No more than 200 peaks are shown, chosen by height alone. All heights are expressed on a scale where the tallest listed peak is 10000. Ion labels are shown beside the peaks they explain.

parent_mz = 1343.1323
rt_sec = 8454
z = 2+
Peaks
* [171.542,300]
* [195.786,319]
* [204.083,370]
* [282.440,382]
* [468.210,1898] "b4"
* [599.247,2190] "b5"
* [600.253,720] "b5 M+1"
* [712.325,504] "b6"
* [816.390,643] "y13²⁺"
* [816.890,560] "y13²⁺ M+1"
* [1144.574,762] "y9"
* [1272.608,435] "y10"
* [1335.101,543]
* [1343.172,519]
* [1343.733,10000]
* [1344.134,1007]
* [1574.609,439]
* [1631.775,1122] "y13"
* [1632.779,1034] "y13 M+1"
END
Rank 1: [Glu->pyro-Glu]-EIENMILNDPDFQHEDLNFLTR, tentative, 40%; other, tentative, 60%
Observed mass: 2684.250 Da

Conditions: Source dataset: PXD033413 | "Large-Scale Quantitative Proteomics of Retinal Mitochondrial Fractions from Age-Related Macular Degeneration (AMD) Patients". Sample origin: Homo sapiens. Conditions of this sample: material: retinal pigment epithelium, organelle-enriched fraction; clinical group: early AMD (Minnesota Grading System stage 2). Enzymatic digestion was performed using trypsin. Mass spectrometer used: Orbitrap Fusion Lumos.